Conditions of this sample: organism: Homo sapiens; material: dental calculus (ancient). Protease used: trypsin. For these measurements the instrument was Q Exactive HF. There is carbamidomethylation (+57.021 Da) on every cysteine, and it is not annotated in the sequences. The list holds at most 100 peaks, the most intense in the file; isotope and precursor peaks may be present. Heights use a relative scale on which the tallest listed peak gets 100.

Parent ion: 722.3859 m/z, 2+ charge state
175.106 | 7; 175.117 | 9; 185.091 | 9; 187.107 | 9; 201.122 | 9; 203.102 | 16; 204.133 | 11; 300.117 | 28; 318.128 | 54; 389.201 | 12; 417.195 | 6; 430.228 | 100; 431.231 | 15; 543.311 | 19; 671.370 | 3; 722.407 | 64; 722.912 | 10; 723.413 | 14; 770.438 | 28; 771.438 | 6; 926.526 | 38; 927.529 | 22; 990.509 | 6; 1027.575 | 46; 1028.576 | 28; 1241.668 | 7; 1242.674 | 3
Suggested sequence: TTDVTGVVQLPEGK - 99%
Mods: none; Chemical formula: C62H106N16O23; Theoretical neutral mass: 1442.7617 Da; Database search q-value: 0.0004; Observed mass: 1442.757 Da
Identified fragments: a2 (175.106); b2-H2O (185.091); y2-NH3 (187.107); internal VT (201.122); b2 (203.102); y2 (204.133); b3-H2O (300.117); b3 (318.128); a4 (389.201); b4 (417.195); y4 (430.228); y4 M+1 (431.231); y5 (543.311); y6 (671.370); y7 (770.438); y7 M+1 (771.438); y9 (926.526); y9 M+1 (927.529); y10 (1027.575); y10 M+1 (1028.576); y12 (1241.668); y12 M+1 (1242.674)